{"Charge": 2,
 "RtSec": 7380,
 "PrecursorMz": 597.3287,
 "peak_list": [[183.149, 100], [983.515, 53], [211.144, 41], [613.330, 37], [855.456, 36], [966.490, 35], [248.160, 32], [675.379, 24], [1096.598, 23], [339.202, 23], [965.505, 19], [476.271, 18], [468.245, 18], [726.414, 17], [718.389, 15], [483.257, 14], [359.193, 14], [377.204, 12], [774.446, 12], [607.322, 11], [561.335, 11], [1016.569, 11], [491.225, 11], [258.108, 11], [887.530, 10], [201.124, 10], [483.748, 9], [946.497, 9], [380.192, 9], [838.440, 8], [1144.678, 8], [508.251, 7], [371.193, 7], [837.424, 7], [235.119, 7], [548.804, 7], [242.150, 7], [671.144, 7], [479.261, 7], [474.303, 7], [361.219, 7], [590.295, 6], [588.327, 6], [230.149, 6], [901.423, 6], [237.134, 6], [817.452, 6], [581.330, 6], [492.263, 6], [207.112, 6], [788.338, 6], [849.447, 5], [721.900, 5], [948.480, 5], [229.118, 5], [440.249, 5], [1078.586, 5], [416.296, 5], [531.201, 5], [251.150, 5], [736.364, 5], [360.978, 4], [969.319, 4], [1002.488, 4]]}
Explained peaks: y2 +TK 248.16; y3 +E 377.20; y4 +V 476.27; y5 +H 613.33; y6 +I 726.41; y7 +E 855.46; y8 +Q 983.52; y8^2 492.26; y9 +L 1096.60; y9^2 548.80; b2 +PL 211.14; b3 +Q 339.20; b4 +E 468.25; b5 +I 581.33; b6 +H 718.39; b7 +V 817.45; b8 +E 946.50; y2-18 230.15; y3-18 359.19; y8-18 965.51; y8-17 966.49; y8-18^2 483.26; y8-17^2 483.75; y9-18 1078.59; a2 183.15; a4 440.25; prec-18^2 588.33; internal VE-28 201.12; internal VE 229.12; internal HV 237.13; internal LQ 242.15; internal IH 251.15; internal QE 258.11; internal LQE 371.19; internal EIH 380.19; internal EIHV 479.26; internal QEIH 508.25
Best candidate: PLQEIHVETK (99%)
Calculated mass: 1192.6452 Da
Intensity explained: 76%
Backbone bonds with an ion: 8 of 9
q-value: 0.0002
Source protein: Methylthioribose-1-phosphate isomerase (mtnA, Q8KBH1)
Taxon: Chlorobaculum tepidum
Observed mass: 1192.643 Da

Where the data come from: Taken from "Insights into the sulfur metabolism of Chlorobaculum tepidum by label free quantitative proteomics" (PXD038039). Species of origin: Chlorobaculum tepidum TLS. Lysis in S-TRAP buffer, TCEP/IAA, S-TRAP digestion, C18 desalting; nanoLC (C18, 45 min gradient for globules, 180 min for cells) on Orbitrap Fusion Lumos, DDA, HCD. Proteolysis was carried out with trypsin. Fragmentation = HCD.